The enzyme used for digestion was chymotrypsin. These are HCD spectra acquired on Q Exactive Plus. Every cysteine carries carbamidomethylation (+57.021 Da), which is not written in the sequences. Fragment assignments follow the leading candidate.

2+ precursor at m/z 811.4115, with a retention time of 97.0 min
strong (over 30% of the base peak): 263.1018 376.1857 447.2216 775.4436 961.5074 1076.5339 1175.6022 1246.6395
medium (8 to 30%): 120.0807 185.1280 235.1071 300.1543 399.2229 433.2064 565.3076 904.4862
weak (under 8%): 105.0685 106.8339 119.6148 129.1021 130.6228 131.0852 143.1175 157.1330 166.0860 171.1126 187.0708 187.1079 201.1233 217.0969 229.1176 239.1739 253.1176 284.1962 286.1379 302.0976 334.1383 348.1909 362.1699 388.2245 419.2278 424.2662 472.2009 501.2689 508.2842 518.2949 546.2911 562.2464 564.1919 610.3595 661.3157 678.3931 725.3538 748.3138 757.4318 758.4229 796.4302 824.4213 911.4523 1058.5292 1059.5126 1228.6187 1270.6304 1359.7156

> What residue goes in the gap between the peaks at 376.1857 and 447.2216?
Peak-to-peak difference 71.0359; matches alanine (A), residue mass 71.0371.

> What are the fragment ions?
[(120.0807, "immonium F"), (143.1175, "int. AV-CO"), (157.1330, "int. IA-CO"), (166.0860, "y1"), (171.1126, "int. AV"), (185.1280, "int. IA"), (187.0708, "int. GE"), (187.1079, "int. VS"), (201.1233, "int. DI-CO"), (229.1176, "int. DI"), (235.1071, "a2"), (253.1176, "y2"), (263.1018, "b2"), (284.1962, "int. IAV"), (286.1379, "int. AVD"), (300.1543, "int. DIA"), (302.0976, "int. DGE"), (348.1909, "a3"), (376.1857, "b3"), (388.2245, "y7^2+"), (399.2229, "int. DIAV"), (419.2278, "a4"), (424.2662, "int. PLGR"), (447.2216, "b4"), (508.2842, "y4"), (518.2949, "a5"), (546.2911, "b5"), (565.3076, "y5"), (661.3157, "b6"), (678.3931, "y6"), (757.4318, "y7-H2O"), (758.4229, "y7-NH3"), (775.4436, "y7"), (904.4862, "y8"), (961.5074, "y9"), (1058.5292, "y10-H2O"), (1059.5126, "y10-NH3"), (1076.5339, "y10"), (1175.6022, "y11"), (1228.6187, "y12-H2O"), (1246.6395, "y12"), (1270.6304, "b12"), (1359.7156, "y13")]

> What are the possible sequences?
FDIAVDGEPLGRVSF (0.99)

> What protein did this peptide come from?
Peptidyl-prolyl cis-trans isomerase A (PPIA, P62937), residues 8 to 22.